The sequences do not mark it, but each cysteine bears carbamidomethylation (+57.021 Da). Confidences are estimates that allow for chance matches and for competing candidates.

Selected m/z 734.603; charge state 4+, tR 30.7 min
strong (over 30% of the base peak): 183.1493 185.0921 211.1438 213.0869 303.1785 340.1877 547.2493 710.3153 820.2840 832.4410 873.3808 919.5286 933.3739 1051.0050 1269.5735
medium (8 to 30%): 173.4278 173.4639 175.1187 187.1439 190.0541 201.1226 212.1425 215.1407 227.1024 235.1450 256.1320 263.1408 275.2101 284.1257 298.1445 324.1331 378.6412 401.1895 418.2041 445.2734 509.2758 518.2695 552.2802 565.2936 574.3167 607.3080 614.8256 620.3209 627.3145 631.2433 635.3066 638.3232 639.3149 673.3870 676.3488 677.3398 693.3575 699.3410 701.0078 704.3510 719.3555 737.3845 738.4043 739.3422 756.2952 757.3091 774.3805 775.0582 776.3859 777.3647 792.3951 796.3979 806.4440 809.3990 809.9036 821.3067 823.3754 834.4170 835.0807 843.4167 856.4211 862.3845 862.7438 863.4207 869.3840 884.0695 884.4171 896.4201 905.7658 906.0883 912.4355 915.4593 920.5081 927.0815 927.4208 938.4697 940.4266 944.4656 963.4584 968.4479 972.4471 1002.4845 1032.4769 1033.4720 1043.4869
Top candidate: [Delta:H(2)C(2)]-EGAPIEPDPPVSHWKPEAVYYEDGAR [90%]
Modified residues: an acetaldehyde adduct on the N-terminus
Monoisotopic mass: 2934.3824 Da
Intensity explained: 32%
Backbone bonds with an ion: 15 of 25
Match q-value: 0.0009
Protein match: Isoform 2 of Serine/threonine-protein phosphatase PGAM5, mitochondrial (Pgam5, Q8BX10-2)
Protein positions: 176-201
Species: Mus musculus
Observed mass: 2934.383 Da
Order taken from the database: E1-G2, P4-P7, P10-W14, P16-E17, G24-A25
Identified fragments:
175.1187  y(1)
185.0921  a(2)
213.0869  b(2)
256.1320  a(3)
284.1257  b(3)
303.1785  y(3)
340.1877  internal PIE
418.2041  y(4)
518.2695  internal PPVSH
547.2493  y(5)
699.3410  y(12)++
701.0078  y(18)+++
704.3510  internal PPVSHW
710.3153  y(6)
739.3422  y(19)+++
873.3808  y(7)
972.4471  y(8)
1002.4845  y(17)++
1043.4869  y(9)
1051.0050  y(18)++
1269.5735  y(11)

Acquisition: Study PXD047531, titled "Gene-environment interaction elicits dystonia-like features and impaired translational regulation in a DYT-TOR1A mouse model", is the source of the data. This sample is of Mus musculus origin. Sample conditions: material: cerebral cortex; treatment: naive (no nerve injury); fraction: 5. Enzyme used for proteolysis: trypsin. How were the spectra acquired? On Orbitrap Fusion, using HCD.